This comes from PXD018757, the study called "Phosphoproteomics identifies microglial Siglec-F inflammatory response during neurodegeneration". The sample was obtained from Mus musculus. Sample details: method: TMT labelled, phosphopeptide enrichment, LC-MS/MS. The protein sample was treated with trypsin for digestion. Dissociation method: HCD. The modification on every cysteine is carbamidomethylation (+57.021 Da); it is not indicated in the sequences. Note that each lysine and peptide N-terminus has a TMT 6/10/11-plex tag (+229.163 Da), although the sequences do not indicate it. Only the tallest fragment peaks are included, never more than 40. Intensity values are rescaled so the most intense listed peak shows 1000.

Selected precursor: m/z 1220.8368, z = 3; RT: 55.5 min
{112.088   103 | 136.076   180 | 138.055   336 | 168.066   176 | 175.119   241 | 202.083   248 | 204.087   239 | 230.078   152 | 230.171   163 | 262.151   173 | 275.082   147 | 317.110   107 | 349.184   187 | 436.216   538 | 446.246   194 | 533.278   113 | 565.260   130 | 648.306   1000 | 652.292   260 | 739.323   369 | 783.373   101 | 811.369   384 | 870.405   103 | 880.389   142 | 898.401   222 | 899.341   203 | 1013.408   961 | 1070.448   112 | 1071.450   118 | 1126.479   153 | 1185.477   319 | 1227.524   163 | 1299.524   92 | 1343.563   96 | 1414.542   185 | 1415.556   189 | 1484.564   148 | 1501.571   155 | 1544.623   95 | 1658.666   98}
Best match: SESDYSDGDNDSINSTSNSNDTINCSSESSSR, probability 99%
Elemental formula: C136[13C]4H219N42[15N]O70S; Error: +4.4 ppm; Bonds covered: 19 of 31; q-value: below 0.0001; Protein match: IQ motif and SEC7 domain-containing protein 1 (Iqsec1, Q8R0S2); Species: Mus musculus; Measured neutral mass: 3659.489 Da
Annotation:
{112.088   103 R-NH3 immonium | 136.076   180 Y immonium | 138.055   336 ? | 168.066   176 ? | 175.119   241 y1 | 202.083   248 internal NS | 204.087   239 ? | 230.078   152 internal DN | 230.171   163 tag ion | 262.151   173 y2 | 275.082   147 internal NC | 317.110   107 internal NDS | 349.184   187 y3 | 436.216   538 y4 | 446.246   194 b2 | 533.278   113 b3 | 565.260   130 y5 | 648.306   1000 b4 | 652.292   260 y6 | 739.323   369 y7 | 783.373   101 a5 | 811.369   384 b5 | 870.405   103 a6 | 880.389   142 b6-H2O | 898.401   222 b6 | 899.341   203 ? | 1013.408   961 ? | 1070.448   112 b8 | 1071.450   118 y20-H2O++ | 1126.479   153 y10 | 1185.477   319 b9 | 1227.524   163 y11 | 1299.524   92 b10 | 1343.563   96 ? | 1414.542   185 b11 | 1415.556   189 b11 M+1 | 1484.564   148 b12-NH3 | 1501.571   155 b12 | 1544.623   95 ? | 1658.666   98 ?}